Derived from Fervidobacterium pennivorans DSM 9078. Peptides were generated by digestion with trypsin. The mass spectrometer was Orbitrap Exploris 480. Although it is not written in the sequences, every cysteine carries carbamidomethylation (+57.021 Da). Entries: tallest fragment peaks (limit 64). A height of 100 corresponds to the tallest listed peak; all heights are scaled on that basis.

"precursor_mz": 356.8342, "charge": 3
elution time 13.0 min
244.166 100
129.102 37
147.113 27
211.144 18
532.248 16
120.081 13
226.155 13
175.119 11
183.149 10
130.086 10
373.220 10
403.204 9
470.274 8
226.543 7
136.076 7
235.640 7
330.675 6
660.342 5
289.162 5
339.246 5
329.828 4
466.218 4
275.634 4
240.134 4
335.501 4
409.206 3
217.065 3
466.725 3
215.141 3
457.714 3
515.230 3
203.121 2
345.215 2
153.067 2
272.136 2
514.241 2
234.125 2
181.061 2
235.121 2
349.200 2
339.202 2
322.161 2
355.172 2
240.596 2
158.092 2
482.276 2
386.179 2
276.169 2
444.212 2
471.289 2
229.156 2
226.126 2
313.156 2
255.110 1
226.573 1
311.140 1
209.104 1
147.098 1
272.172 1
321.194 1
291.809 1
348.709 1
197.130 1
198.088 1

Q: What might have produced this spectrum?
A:
* M(ox)NFKENNR 0.99

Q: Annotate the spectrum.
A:
120.081 → F immonium
158.092 → y(1)-NH3
175.119 → y(1)
198.088 → b(2)-CH4SO
272.136 → y(2)-NH3
289.162 → y(2)
322.161 → y(5)-NH3(2+)
330.675 → y(5)(2+)
335.501 → precursor-CH4SO(3+)
386.179 → y(3)-NH3
403.204 → y(3)
514.241 → y(4)-H2O
532.248 → y(4)
660.342 → y(5)